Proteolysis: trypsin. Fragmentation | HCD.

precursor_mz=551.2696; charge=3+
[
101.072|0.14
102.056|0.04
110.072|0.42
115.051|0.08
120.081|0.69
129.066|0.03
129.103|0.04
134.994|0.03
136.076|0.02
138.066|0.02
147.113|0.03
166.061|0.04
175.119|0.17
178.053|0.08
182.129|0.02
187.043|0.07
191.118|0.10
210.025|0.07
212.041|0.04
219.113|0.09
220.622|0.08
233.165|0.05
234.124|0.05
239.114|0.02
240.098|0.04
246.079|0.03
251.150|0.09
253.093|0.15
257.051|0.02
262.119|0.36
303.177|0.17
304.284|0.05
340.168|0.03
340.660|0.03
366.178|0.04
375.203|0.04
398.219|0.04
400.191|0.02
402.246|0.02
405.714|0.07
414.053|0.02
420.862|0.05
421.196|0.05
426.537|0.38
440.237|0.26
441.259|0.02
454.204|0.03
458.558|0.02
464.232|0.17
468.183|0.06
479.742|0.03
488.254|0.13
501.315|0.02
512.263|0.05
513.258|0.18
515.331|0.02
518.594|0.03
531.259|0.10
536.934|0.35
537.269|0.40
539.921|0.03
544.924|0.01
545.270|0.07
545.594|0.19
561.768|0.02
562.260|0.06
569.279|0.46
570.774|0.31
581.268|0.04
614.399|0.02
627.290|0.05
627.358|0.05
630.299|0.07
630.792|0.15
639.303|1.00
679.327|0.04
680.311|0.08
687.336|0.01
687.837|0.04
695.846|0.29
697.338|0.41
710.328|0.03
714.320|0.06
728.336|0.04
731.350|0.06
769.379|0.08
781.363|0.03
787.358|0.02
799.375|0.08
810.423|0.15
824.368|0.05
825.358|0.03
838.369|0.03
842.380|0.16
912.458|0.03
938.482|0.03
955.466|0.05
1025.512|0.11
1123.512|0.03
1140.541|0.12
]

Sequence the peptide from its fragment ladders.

Precursor m/z 551.2696 at 3+ works out to 1650.787 Da neutral mass.

Reading the y ions from the C-terminus, with water plus a proton (19.018) as the start:
y1 175.119: +156.101 = R
y2 303.177: +128.058 = Q
y3 440.237: +137.060 = H
y4 569.279: +129.042 = E
y5 697.338: +128.059 = Q
y6 810.423: +113.085 = L/I
y7 938.482: +128.059 = Q
y8 1025.512: +87.030 = S
y9 1140.541: +115.029 = D
From the last y ion to the intact peptide (MH+): 511.25 = an unresolved gap

With a proton (1.007) as the starting point, the b ladder from the N-terminus reads:
b? 115.051: +114.044 = a gap consistent with N, or G + G
b? 262.119: +147.068 = F
b? 375.203: +113.084 = L/I
b? 512.263: +137.060 = H
b? 627.290: +115.027 = D
b? 714.320: +87.030 = S
b? 842.380: +128.060 = Q
b? 955.466: +113.086 = L/I

Putting the steps together: [114.044]FLHDSQLQEHQR. This is not a full sequence. I and L are not distinguished.

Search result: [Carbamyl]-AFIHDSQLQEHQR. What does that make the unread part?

114.044 = [Carbamyl]-A (calculated 114.043)
Peptide mass: 1650.786 Da (calculated).

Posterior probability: 99%
Identified fragments: y10(2+) (639.303), immonium F (120.081), y4 (569.279), immonium H (110.072), y5 (697.338), y10(3+) (426.537), b2 (262.119), y9(2+) (570.774), y11(2+) (695.846), y3 (440.237), prec-NH3(3+) (545.594), y8(2+) (513.258), y2 (303.177), y11(3+) (464.232), y1 (175.119), b7 (842.380), int(HD) (253.093), y10-NH3(2+) (630.792), y6 (810.423), immonium Q (101.072), y9 (1140.541), y8 (1025.512), int(IH) (251.150), y5-NH3 (680.311), y3(2+) (220.622), y12(2+) (769.379), b1 (115.051), y10-H2O(2+) (630.299), y6(2+) (405.714), prec-H2O(3+) (545.270), b6 (714.320), int(HDSQ) (468.183), y9-NH3(2+) (562.260), b8 (955.466), b7-H2O (824.368), b4 (512.263), a2 (234.124), b5 (627.290), int(FIH) (398.219), int(IHD) (366.178), b3 (375.203), immonium E (102.056), y5-H2O (679.327), b7-NH3 (825.358), y7 (938.482), y5-NH3(2+) (340.660), y9-NH3 (1123.512), y5-H2O(2+) (340.168), y9-H2O(2+) (561.768), y11-NH3(2+) (687.336)